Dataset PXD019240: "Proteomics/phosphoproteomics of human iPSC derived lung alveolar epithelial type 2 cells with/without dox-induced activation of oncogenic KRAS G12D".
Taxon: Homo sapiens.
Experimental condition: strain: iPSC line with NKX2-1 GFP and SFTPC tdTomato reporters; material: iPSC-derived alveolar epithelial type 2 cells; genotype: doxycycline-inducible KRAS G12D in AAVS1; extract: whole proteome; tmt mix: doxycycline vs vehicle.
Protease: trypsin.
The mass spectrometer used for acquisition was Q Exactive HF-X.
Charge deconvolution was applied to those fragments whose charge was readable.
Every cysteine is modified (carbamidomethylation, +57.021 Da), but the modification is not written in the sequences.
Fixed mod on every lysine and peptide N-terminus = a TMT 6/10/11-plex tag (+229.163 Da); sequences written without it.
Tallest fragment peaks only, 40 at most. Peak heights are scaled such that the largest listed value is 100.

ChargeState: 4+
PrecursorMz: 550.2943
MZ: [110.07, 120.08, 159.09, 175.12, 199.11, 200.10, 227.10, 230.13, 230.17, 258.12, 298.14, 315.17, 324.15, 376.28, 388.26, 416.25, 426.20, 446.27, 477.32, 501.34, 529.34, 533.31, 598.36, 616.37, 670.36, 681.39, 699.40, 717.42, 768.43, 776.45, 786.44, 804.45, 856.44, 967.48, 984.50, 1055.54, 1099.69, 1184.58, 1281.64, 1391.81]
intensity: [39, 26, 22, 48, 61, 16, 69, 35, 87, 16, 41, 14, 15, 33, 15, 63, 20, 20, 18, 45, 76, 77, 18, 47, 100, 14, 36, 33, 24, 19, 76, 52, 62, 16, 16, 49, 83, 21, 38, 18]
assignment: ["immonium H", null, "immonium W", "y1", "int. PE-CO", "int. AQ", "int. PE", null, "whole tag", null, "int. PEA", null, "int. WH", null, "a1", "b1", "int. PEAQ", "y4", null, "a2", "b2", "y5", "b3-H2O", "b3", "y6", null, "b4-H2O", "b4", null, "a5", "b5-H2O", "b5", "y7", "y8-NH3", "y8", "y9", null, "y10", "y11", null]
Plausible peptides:
* WLSTSIPEAQWHSSLAR (confidence 0.99)
Formula: C97[13C]4H153N26[15N]O28
Calculated mass: 2197.1483 Da
Share of listed intensity explained: 82%
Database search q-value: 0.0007
Species: Homo sapiens
Precursor neutral mass: 2197.148 Da
Order taken from the database: S14-A16